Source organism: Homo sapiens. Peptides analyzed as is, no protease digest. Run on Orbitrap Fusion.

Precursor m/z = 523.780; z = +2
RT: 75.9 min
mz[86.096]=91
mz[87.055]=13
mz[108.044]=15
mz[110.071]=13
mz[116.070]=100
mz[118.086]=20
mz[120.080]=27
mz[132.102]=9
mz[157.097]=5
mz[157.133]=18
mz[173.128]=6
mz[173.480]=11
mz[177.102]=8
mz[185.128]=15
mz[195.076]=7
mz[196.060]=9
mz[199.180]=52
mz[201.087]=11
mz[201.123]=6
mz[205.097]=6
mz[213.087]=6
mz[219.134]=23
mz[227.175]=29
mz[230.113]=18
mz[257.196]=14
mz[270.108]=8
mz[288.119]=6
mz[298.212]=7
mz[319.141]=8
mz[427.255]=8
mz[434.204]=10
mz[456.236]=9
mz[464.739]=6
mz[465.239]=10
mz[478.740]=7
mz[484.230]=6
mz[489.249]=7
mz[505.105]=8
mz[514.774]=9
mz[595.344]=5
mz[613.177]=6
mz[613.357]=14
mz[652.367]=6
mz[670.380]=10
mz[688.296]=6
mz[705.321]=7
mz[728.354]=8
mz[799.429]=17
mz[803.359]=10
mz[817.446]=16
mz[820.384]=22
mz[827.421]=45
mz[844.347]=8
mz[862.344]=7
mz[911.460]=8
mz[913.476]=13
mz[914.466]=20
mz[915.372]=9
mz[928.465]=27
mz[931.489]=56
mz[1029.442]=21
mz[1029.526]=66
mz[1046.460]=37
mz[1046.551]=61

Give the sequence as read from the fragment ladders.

The precursor sits at m/z 523.780 with charge 2+, so the neutral mass is 1045.545 Da.

y series read C-terminus first; origin at water plus a proton (19.018):
y1 116.070: +97.052 = P
y2 230.113: +114.043 = N
y4 434.204: +204.091 = a mass that would fit F + G
y? 820.384: +386.180 = a stretch that the mass alone does not identify
Remaining mass between the last y ion and MH+: 226.17 = maybe L/I + L/I

In the b series, reading runs from the N-terminus and begins at a proton (1.007):
b2 227.175: +226.168 = maybe L/I + L/I
b3 298.212: +71.037 = A
b4 427.255: +129.043 = E
b6 613.357: +186.102 = a mass that would fit S + V
b7 670.380: +57.023 = G
b8 817.446: +147.066 = F
b9 931.489: +114.043 = N
From the final b ion to the whole peptide (MH+ minus water): 97.05 = P

Result: [gap 226.168]AE[gap 186.102]GFNP, incomplete where a mass is shown.

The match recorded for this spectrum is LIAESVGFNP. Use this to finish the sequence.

LI weighs 226.168, for the gap of 226.168.
SV weighs 186.100, for the gap of 186.102.
Its calculated mass is 1045.544 Da, and the precursor gives 1045.545.

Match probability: 99%
Assigned peaks: 86.096 = imm(L/I), 87.055 = imm(N), 116.070 = y_1, 120.080 = imm(F), 157.097 = internal VG, 157.133 = internal IA-CO, 177.102 = internal GF-CO, 185.128 = internal IA, 199.180 = a_2, 201.087 = internal AE, 205.097 = internal GF, 213.087 = y_2-NH3, 227.175 = b_2, 230.113 = y_2, 270.108 = internal AES-H2O, 288.119 = internal AES, 298.212 = b_3, 319.141 = internal GFN, 427.255 = b_4, 434.204 = y_4, 514.774 = parent-H2O(2+), 595.344 = b_6-H2O, 613.357 = b_6, 652.367 = b_7-H2O, 670.380 = b_7, 799.429 = b_8-H2O, 803.359 = y_8-NH3, 817.446 = b_8, 820.384 = y_8, 913.476 = b_9-H2O, 914.466 = b_9-NH3, 931.489 = b_9, 1046.551 = parent